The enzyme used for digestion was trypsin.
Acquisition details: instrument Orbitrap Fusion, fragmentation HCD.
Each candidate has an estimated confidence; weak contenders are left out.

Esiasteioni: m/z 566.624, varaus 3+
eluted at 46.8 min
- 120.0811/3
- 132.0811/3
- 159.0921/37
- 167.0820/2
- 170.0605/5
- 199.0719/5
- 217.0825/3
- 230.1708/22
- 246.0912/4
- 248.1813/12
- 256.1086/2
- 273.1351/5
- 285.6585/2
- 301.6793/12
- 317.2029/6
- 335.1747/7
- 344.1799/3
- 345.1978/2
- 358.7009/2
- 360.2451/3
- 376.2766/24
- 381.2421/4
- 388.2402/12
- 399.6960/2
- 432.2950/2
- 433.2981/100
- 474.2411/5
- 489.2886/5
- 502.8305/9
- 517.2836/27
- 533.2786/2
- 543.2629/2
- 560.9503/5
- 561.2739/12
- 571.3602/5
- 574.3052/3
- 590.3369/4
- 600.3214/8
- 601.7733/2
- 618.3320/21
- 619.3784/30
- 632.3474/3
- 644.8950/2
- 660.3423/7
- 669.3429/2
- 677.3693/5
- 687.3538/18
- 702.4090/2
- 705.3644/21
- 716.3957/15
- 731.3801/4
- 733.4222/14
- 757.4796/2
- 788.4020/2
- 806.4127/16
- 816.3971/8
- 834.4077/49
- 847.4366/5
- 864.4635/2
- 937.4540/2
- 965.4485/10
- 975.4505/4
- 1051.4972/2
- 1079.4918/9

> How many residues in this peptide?
A total of 11 residues.

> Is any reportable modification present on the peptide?
Yes, it bears a TMT 6/10/11-plex tag on the N-terminus and a TMT 6/10/11-plex tag on K11.

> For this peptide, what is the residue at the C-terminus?
K, lysine.

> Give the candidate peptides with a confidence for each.
[+229.1629]-SAETSEMNWGK[+229.1629] 99%

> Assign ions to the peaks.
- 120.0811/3 ?
- 132.0811/3 ?
- 159.0921/37 immonium W
- 167.0820/2 ?
- 170.0605/5 ?
- 199.0719/5 internal SE-H2O
- 217.0825/3 internal SE
- 230.1708/22 tag ion
- 246.0912/4 internal MN
- 248.1813/12 ?
- 256.1086/2 ?
- 273.1351/5 ?
- 285.6585/2 ?
- 301.6793/12 y3-NH3++
- 317.2029/6 b1
- 335.1747/7 ?
- 344.1799/3 ?
- 345.1978/2 ?
- 358.7009/2 y4-NH3++
- 360.2451/3 a2
- 376.2766/24 y1
- 381.2421/4 ?
- 388.2402/12 b2
- 399.6960/2 ?
- 432.2950/2 ?
- 433.2981/100 y2
- 474.2411/5 ?
- 489.2886/5 a3
- 502.8305/9 ?
- 517.2836/27 b3
- 533.2786/2 ?
- 543.2629/2 ?
- 560.9503/5 parent-NH3+++
- 561.2739/12 ?
- 571.3602/5 ?
- 574.3052/3 ?
- 590.3369/4 a4
- 600.3214/8 b4-H2O
- 601.7733/2 ?
- 618.3320/21 b4
- 619.3784/30 y3
- 632.3474/3 ?
- 644.8950/2 ?
- 660.3423/7 ?
- 669.3429/2 ?
- 677.3693/5 a5
- 687.3538/18 b5-H2O
- 702.4090/2 ?
- 705.3644/21 b5
- 716.3957/15 y4-NH3
- 731.3801/4 ?
- 733.4222/14 y4
- 757.4796/2 ?
- 788.4020/2 ?
- 806.4127/16 a6
- 816.3971/8 b6-H2O
- 834.4077/49 b6
- 847.4366/5 y5-NH3
- 864.4635/2 y5
- 937.4540/2 a7
- 965.4485/10 b7
- 975.4505/4 ?
- 1051.4972/2 a8
- 1079.4918/9 b8

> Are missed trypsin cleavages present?
No missed sites.

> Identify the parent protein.
Contactin (Cont, Q9VN14), residues 475 to 485 (shared; other genes: 1).

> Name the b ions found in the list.
b1, b2, b3, b4, b5, b6, b7 and b8.

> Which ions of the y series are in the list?
y1, y2, y3, y4 and y5.